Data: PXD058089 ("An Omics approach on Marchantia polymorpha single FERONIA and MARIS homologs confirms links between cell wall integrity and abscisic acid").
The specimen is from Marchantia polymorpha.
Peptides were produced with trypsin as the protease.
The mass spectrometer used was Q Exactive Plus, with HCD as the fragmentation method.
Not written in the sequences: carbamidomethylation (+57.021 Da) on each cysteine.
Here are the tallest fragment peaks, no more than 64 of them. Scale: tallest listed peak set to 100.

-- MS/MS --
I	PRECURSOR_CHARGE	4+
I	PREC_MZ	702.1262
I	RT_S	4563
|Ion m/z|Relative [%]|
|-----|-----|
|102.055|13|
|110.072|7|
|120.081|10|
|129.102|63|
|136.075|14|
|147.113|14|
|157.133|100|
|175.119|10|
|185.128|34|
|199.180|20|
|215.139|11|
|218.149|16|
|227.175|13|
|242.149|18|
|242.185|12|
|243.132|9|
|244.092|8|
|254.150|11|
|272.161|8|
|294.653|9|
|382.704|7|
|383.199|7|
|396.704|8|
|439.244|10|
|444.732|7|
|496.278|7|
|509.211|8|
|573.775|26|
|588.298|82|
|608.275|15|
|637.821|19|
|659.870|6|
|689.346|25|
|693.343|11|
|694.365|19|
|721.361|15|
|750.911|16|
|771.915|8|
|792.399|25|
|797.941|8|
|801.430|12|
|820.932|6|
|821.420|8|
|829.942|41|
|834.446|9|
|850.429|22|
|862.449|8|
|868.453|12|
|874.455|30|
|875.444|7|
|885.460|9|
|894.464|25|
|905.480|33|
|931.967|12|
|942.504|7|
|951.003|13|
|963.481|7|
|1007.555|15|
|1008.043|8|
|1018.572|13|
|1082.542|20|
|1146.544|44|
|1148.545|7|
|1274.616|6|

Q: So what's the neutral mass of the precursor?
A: 2804.476 Da, from (m/z − 1.00728) × 4.

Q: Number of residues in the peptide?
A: Residues: 26.

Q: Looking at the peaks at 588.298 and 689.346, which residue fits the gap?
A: The gap equals 101.048 and corresponds to threonine (T), which has a residue mass of 101.048.

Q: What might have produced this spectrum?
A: ALNEQHVLLEGTLLKPNM[Oxidation]VTPGSEAK (near certain, 99%)

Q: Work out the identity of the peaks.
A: 102.055 is Imm-E | 110.072 is Imm-H | 129.102 is y1-18 | 147.113 is y1 | 157.133 is a2 | 185.128 is b2 | 199.180 is int LL-28 | 215.139 is int TL | 218.149 is y2 | 227.175 is int LL | 242.185 is int LK | 243.132 is int LE | 244.092 is int NE | 254.150 is int GTL-18 | 272.161 is int GTL | 294.653 is y6^2 | 396.704 is b7^2 | 444.732 is b8-17^2 | 509.211 is int NEQH | 573.775 is y11^2 | 588.298 is y6 | 637.821 is y12^2 | 689.346 is y7 | 694.365 is y13^2 | 750.911 is y14^2 | 792.399 is b7 | 797.941 is y16-64^2 | 801.430 is y15^2 | 820.932 is y16-18^2 | 821.420 is y16-17^2 | 829.942 is y16^2 | 874.455 is y24^3 | 885.460 is y17-18^2 | 894.464 is y17^2 | 905.480 is b8 | 951.003 is y18^2 | 1007.555 is y19^2 | 1018.572 is b9 | 1082.542 is y11-64 | 1146.544 is y11

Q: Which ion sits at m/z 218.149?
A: The ion y2 accounts for m/z 218.149: the last 2 residues (AK), charge 1+.

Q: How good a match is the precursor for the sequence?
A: Referenced to the computed m/z of 702.1258, the error is +0.5 ppm.

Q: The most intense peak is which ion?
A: mz=157.133; ion=a2; description=the first 2 residues (AL), charge 1+, minus CO

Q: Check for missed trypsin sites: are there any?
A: It has none.